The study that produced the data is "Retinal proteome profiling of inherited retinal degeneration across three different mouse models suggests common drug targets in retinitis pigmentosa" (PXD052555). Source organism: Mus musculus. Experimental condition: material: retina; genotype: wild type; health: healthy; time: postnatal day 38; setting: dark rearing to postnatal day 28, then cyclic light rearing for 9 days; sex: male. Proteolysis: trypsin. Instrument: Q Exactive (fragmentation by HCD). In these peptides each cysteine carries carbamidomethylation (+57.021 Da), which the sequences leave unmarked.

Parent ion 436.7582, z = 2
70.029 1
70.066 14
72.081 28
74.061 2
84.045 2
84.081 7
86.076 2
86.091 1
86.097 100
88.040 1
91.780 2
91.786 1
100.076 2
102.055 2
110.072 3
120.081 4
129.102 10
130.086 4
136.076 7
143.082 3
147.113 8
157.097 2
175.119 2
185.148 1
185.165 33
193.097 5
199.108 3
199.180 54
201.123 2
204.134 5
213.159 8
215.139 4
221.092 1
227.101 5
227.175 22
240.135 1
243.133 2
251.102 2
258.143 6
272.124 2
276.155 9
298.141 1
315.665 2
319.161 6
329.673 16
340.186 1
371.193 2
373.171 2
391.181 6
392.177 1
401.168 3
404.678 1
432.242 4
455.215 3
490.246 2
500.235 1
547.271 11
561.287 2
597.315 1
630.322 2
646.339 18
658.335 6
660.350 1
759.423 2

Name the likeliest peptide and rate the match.
LLVGVDEK (firm)

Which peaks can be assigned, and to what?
[(72.08, "immonium V"), (84.05, "immonium E-H2O"), (84.08, "immonium K-NH3"), (86.10, "immonium L/I"), (88.04, "immonium D"), (102.06, "immonium E"), (129.10, "y1-H2O"), (130.09, "y1-NH3"), (147.11, "y1"), (157.10, "int(VG)"), (185.17, "int(LV-CO)"), (199.18, "a2"), (213.16, "int(LV)"), (227.18, "b2"), (258.14, "y2-H2O"), (272.12, "int(GVD)"), (276.16, "y2"), (371.19, "int(VGVD)"), (373.17, "y3-H2O"), (391.18, "y3"), (401.17, "int(GVDE)"), (490.25, "y4"), (547.27, "y5"), (646.34, "y6"), (759.42, "y7")]